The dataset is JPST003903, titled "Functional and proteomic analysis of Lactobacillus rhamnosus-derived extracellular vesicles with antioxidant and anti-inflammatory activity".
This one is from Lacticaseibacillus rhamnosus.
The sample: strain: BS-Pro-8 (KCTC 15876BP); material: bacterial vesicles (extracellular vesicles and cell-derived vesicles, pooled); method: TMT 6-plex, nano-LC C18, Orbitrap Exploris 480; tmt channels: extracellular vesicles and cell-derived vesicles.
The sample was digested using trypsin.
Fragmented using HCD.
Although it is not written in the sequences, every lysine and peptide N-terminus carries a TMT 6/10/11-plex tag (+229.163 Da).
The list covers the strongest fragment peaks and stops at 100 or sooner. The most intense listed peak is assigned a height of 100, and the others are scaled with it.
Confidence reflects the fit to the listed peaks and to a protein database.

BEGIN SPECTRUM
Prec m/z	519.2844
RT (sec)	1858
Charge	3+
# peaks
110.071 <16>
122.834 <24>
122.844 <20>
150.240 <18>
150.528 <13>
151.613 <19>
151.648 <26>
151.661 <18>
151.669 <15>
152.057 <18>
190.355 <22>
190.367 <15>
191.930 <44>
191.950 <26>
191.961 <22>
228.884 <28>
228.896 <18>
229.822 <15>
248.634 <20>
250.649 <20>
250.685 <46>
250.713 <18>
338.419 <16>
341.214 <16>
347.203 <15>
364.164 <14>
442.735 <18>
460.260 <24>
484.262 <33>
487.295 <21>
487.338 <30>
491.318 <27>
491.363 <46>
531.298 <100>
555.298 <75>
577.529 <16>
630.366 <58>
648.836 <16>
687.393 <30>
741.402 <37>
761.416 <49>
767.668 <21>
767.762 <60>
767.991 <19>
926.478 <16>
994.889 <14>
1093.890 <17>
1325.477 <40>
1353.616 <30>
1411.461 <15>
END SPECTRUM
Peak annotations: 531.298: b3 | 555.298: y5 | 630.366: b4 | 741.402: y7 | 484.262: y4 | 687.393: b5 | 460.260: b2 | 110.071: imm. H | 926.478: y9 | 347.203: y3
Top candidate: TEAVGQSVAHTAR
Confidence: 0.99
Precursor error: -0.2 ppm
Protein match: Pyruvate kinase (pyk, A0A7Y7UHL5)
Residues: 359-371
Organism: Lacticaseibacillus rhamnosus
Measured neutral mass: 1554.831 Da